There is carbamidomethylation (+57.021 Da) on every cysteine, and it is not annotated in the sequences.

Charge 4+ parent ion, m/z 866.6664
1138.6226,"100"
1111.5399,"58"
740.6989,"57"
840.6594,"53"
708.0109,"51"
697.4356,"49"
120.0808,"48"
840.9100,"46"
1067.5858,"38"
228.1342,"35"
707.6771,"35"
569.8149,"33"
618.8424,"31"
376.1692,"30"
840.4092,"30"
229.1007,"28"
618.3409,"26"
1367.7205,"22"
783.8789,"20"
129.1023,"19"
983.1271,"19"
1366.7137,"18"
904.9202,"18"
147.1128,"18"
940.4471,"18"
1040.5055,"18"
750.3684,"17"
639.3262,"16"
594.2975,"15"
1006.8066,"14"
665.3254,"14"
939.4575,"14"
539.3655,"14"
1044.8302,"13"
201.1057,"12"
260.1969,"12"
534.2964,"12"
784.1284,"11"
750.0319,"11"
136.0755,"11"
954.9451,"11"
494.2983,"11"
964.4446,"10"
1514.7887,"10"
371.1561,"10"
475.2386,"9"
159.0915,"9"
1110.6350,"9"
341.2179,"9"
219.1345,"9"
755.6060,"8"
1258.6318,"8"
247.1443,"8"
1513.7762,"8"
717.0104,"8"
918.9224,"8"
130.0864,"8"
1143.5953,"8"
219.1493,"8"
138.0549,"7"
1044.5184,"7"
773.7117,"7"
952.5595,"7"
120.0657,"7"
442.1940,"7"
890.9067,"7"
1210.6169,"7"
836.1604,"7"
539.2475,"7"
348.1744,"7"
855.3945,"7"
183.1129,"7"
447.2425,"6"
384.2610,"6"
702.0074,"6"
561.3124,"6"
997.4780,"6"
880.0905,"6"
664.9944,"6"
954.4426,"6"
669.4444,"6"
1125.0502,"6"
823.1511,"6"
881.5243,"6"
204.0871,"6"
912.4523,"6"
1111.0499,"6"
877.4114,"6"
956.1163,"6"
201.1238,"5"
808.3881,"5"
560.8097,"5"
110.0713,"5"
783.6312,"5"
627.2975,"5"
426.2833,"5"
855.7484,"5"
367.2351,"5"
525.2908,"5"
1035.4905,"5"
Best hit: no peptide assigned
Neutral mass: 3462.636 Da

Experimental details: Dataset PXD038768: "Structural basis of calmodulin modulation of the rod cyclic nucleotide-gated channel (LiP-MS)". The sample was taken from Bos taurus. Limited proteolysis coupled to mass spectrometry (LiP-MS) was used to map structural changes in the rod cyclic nucleotide-gated channel when it binds calmodulin, directly in native bovine rod outer segment membranes. Membrane suspensions were incubated with increasing amounts of calmodulin (0-3 ug) and briefly digested with proteinase K (LiP), or mock-treated with water as trypsin-only controls, in quadruplicates. The sample was digested using trypsin. Instrument: Orbitrap Exploris 480 (fragmentation by HCD).